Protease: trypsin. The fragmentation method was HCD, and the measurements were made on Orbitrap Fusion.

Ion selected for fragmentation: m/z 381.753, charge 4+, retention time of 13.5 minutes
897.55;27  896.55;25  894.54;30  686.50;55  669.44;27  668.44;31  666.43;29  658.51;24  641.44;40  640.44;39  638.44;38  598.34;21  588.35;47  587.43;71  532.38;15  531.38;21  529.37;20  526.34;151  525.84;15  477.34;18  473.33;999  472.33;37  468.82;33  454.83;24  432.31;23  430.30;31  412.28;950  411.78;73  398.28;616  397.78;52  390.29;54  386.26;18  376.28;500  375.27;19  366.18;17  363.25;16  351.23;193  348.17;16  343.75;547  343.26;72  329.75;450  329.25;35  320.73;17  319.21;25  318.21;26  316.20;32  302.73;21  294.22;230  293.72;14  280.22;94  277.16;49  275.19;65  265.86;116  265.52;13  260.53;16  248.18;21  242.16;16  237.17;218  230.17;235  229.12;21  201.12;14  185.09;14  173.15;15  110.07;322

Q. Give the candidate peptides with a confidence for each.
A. (+229.16)-K(+229.16)VHLDPK(+229.16)
Confidence in the match: almost certain

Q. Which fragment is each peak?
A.
376.28: y1+
473.33: y2+
237.17: y2++
588.35: y3+
351.23: y4++
587.43: b1+
294.22: b1++
686.50: b2+
343.75: b2++
412.28: b3++
275.19: b3+++
468.82: b4++
526.34: b5++
658.51: a2+
201.12: int. LD-CO
229.12: int. LD
366.18: int. HLD
110.07: imm H
230.17: intact tag